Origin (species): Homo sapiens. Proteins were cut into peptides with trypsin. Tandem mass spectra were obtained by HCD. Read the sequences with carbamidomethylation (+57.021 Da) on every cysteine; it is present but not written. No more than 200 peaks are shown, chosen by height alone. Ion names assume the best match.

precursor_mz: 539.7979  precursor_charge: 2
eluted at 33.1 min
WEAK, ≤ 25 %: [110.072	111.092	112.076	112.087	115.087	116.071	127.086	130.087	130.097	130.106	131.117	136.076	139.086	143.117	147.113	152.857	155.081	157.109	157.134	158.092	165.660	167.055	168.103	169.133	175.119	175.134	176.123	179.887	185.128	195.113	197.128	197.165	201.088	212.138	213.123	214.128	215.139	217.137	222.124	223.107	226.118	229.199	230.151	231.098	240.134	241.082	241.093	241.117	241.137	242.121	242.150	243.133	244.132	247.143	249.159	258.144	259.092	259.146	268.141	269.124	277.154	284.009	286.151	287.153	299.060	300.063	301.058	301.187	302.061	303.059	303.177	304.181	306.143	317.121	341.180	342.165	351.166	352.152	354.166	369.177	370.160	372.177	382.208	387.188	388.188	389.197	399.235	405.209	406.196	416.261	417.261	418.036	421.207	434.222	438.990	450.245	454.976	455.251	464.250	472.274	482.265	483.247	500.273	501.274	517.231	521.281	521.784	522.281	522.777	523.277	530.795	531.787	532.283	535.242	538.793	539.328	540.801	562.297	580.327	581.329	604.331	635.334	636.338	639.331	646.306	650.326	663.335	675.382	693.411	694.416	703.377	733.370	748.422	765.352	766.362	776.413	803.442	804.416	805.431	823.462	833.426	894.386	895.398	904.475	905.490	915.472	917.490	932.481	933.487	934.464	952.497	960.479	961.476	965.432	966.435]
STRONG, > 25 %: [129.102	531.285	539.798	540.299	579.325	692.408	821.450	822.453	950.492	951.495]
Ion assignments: 112.087 R-NH3 immonium | 136.076 Y immonium | 157.109 y1-H2O | 158.092 y1-NH3 | 175.119 y1 | 176.123 y1 iso1 | 215.139 internal-EL-CO | 230.151 a2 | 231.098 internal-EE-CO | 240.134 b2-H2O | 241.082 internal-EE-H2O | 241.117 b2-NH3 | 242.121 b2-NH3 iso1 | 242.150 internal-LQ | 243.133 internal-EL | 249.159 internal-LY-CO | 258.144 b2 | 259.092 internal-EE | 259.146 b2 iso1 | 277.154 internal-LY | 286.151 y2-NH3 | 287.153 y2-NH3 iso1 | 303.177 y2 | 304.181 y2 iso1 | 354.166 internal-EEL-H2O | 369.177 b3-H2O | 370.160 b3-NH3 | 372.177 internal-EEL | 387.188 b3 | 388.188 internal-ELY-H2O | 399.235 y3-NH3 | 406.196 internal-ELY | 416.261 y3 | 417.261 y3 iso1 | 472.274 a4 | 482.265 b4-H2O | 483.247 b4-NH3 | 500.273 b4 | 501.274 b4 iso1 | 530.795 precursor-H2O 2+ | 531.285 precursor-NH3 2+ | 531.787 precursor-NH3 2+ iso1 | 535.242 internal-EELY | 539.798 precursor 2+ | 540.299 precursor 2+ iso1 | 540.801 precursor 2+ iso2 | 562.297 y4-NH3 | 579.325 y4 | 580.327 y4 iso1 | 581.329 y4 iso2 | 646.306 b5-NH3 | 663.335 b5 | 675.382 y5-NH3 | 692.408 y5 | 693.411 y5 iso1 | 694.416 y5 iso2 | 748.422 a6 | 776.413 b6 | 803.442 y6-H2O | 804.416 y6-NH3 | 821.450 y6 | 822.453 y6 iso1 | 823.462 y6 iso2 | 904.475 b7 | 932.481 y7-H2O | 933.487 y7-H2O iso1 | 950.492 y7 | 951.495 y7 iso1 | 952.497 y7 iso2
Best candidate: KEELYLQR 99%
PTMs: none | Elemental formula: C48H79N13O15 | Calculated mass: 1077.5819 Da | Precursor error: -0.6 ppm | Explained intensity: 80% | Taxon: Homo sapiens | Order not shown by the fragments: none